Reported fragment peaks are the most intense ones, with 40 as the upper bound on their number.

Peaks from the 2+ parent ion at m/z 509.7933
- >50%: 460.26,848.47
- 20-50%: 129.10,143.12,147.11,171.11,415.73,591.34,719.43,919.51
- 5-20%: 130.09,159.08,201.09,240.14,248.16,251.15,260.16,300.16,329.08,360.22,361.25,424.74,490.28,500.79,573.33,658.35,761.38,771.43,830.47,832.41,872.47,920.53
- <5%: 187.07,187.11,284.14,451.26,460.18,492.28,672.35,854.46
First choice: VAEKTELTK (99%)
Modified residues: none | Elemental formula: C44H79N11O16 | Calculated monoisotopic mass: 1017.5706 Da | Precursor error: +1.4 ppm | Intensity explained: 86% | Backbone bonds with an ion: 8 of 8 | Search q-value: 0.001 | Precursor neutral mass: 1017.572 Da | Termini: one end was not made by the enzyme | Order taken from the database: none
Identified fragments:
- 460.26: y(8)^2+
- 848.47: y(7)
- 919.51: y(8)
- 591.34: y(5)
- 719.43: y(6)
- 171.11: b(2)
- 143.12: a(2)
- 415.73: y(7)-H2O^2+
- 129.10: y(1)-H2O
- 147.11: y(1)
- 424.74: y(7)^2+
- 248.16: y(2)
- 130.09: y(1)-NH3
- 771.43: b(7)
- 500.79: precursor-H2O^2+
- 361.25: y(3)
- 872.47: b(8)
- 830.47: y(7)-H2O
- 573.33: y(5)-H2O
- 300.16: b(3)
- 490.28: y(4)
- 360.22: y(6)^2+
- 201.09: AE internal
- 854.46: b(8)-H2O
- 451.26: y(8)-H2O^2+

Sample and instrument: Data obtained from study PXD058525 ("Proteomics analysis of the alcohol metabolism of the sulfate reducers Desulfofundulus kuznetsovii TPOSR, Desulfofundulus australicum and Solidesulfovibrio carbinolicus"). Recorded for this sample: organism: Desulfofundulus kuznetsovii; strain: TPOSR; material: cells; genotype: wild type; treatment: electron donor: lactate (control); dose: 20 mM; time: mid-exponential phase; setting: 55 °C. The digest was prepared with trypsin. Spectra were acquired by HCD fragmentation; the instrument was Orbitrap Exploris 480.